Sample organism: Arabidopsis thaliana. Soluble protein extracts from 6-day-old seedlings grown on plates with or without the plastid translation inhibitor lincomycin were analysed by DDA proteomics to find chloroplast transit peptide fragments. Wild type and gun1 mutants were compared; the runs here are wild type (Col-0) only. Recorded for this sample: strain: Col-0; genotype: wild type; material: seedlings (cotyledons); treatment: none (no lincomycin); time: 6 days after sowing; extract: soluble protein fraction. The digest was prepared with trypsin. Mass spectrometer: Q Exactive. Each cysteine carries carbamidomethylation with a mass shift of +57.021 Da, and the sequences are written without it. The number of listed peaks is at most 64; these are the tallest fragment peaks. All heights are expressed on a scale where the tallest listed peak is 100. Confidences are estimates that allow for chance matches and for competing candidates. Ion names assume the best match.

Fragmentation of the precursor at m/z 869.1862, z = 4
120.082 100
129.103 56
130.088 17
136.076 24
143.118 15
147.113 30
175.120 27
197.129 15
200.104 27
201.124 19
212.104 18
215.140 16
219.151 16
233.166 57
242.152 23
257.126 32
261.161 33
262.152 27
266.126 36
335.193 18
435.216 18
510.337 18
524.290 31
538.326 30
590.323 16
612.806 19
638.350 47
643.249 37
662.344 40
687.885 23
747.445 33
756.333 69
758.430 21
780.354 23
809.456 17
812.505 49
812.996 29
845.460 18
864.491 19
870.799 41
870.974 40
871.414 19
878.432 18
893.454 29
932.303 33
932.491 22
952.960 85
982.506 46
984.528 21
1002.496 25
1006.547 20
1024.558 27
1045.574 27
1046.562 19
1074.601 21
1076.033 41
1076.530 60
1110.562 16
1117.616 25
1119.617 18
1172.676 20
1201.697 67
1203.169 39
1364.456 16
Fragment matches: 147.11 y1 +K, 335.19 y3 +TS, 952.96 y17++, 1002.50 y18++ +V, 1076.03 y19++ +F, 1076.53 y29+++, 643.25 b6, 756.33 b7 +I, 982.51 b9 +LL, 1110.56 b10 +Q, 129.10 y1-H2O, 130.09 y1-NH3, 1046.56 b10-CH4SO, 120.08 imm F
Putative peptide: M(ox)VQNGD(-h2o)ILLQNVFVPDEDRLPGVNSFQDTSK
Chance of being right: 0.35
Alternative assignments: none
Neutral mass: 3472.716 Da